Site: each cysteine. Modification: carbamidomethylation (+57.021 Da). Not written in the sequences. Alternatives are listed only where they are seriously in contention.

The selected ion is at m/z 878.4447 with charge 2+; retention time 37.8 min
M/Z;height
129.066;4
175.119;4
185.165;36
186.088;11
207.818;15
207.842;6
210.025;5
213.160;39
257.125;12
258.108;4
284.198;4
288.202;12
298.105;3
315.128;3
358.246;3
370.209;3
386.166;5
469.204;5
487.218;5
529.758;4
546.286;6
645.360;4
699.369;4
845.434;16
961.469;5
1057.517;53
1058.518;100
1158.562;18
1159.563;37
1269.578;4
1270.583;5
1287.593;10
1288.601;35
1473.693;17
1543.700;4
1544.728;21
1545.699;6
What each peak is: {"int(AG)": 129.066, "y1": 175.119, "a2": 185.165, "int(GQ)": 186.088, "b2": 213.160, "int(AGQ)": 257.125, "int(QE)": 258.108, "b3": 284.198, "y2": 288.202, "int(GQE)": 315.128, "int(AGQE)": 386.166, "y4": 546.286, "y5": 645.360, "b7": 699.369, "y7": 845.434, "y9": 1057.517, "y10": 1158.562, "y11-H2O": 1269.578, "y11-NH3": 1270.583, "y11": 1287.593, "y14": 1543.700}
Potential peptides:
1) IVAGQETPDAEVEEIR (confidence 99%)
PTMs: none | Precursor error: +3.5 ppm | Explained intensity: 49% | Protein: Enoyl-CoA hydratase (RAM_26935, A0A9R0P0B4) | Stretches of unproven order: I1-V2, G4-Q5, P8-D9, A10-E11

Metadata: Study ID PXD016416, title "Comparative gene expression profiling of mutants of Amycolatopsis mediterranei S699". Source species: Amycolatopsis mediterranei S699. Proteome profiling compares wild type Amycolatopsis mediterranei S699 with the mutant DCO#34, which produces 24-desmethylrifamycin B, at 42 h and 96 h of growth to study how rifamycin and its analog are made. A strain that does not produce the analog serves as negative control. Sample conditions: material: cells. The protein sample was treated with trypsin for digestion. Recorded on Q Exactive.